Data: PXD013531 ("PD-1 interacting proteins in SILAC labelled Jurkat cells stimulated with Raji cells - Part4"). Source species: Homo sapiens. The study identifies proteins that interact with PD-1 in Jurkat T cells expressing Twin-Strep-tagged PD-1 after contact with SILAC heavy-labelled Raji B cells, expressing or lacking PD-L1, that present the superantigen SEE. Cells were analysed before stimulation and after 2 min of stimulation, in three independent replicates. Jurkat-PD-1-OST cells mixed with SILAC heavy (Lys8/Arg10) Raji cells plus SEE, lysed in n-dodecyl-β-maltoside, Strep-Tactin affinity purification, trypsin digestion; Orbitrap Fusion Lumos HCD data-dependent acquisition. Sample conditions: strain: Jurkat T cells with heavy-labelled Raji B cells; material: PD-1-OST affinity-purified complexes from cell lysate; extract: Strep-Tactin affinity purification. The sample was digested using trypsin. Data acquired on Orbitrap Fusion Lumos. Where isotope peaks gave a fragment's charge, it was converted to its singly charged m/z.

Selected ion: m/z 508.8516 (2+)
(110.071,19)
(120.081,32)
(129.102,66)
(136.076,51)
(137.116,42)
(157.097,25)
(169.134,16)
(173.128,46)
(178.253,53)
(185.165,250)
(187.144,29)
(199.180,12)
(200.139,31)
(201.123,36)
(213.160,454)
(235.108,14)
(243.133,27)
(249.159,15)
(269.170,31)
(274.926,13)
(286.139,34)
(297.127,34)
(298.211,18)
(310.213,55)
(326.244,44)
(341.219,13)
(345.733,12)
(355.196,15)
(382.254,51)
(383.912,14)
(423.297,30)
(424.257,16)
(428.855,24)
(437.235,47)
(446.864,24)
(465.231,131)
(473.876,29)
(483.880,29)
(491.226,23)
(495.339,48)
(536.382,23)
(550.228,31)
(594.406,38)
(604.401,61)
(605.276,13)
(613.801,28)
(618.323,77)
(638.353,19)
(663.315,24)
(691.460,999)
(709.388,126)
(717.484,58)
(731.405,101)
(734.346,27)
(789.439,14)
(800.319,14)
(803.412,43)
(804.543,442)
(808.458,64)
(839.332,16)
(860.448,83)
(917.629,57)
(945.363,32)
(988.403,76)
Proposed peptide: VLLPVLLNK(+8.01)
Confidence: 0.99
Modifications: a heavy SILAC label on K9; Chemical formula: C43[13C]6H89N9[15N]2O11; Intensity explained: 58%; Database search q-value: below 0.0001; Source protein: Syntaxin-binding protein 3 (STXBP3, O00186); Residues: 389-397; Measured neutral mass: 1015.689 Da; Residues whose order the peaks leave open: N8-K9
Peak assignments:
y2+: 269.170
y3+: 382.254
y4+: 495.339
y5+: 594.406
y6+: 691.460
y7+: 804.543
y8+: 917.629
b2+: 213.160
b3+: 326.244
b4+: 423.297
y1-H2O+: 137.116
a2+: 185.165
int(LPV): 310.213
int(LLN): 341.219